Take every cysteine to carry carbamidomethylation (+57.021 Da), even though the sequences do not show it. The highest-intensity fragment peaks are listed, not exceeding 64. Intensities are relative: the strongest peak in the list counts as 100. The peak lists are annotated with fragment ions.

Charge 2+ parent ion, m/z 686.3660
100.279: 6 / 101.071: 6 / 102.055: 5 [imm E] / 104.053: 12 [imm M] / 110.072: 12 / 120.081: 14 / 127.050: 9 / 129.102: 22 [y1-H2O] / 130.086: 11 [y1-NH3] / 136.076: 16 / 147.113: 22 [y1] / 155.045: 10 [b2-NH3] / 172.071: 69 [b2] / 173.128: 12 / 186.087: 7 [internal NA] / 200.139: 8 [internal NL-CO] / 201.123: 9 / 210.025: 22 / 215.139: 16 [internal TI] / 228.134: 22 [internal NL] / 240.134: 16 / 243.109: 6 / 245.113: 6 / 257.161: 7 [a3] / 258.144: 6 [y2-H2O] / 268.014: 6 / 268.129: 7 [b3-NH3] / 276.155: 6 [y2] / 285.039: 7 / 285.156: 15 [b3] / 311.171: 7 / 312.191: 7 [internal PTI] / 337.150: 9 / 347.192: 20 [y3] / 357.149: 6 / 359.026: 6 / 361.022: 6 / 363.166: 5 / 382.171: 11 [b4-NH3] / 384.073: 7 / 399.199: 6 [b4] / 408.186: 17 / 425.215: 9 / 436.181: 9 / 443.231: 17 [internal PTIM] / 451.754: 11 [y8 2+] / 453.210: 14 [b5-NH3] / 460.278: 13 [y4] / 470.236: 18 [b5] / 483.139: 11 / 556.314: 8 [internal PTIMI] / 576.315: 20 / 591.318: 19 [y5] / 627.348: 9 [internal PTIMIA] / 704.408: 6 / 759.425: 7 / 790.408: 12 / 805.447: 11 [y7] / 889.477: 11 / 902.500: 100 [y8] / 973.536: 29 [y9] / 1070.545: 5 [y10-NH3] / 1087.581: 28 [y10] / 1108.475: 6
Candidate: GNLNAPTIMIAEK
P(correct): 0.99
Competing matches: n/a
Modifications: none | Elemental formula: C59H102N16O19S | Explained intensity: 65% | Protein's organism: Homo sapiens | Termini: one end was not made by the enzyme | Order taken from the database: G1-N2, T7-I8

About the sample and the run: Species sampled: Homo sapiens. Conditions of this sample: material: brain; extract: sarkosyl-insoluble fraction; method: label-free LC-MS/MS, Q Exactive Plus. The protein sample was treated with trypsin for digestion. Precursors were fragmented using HCD.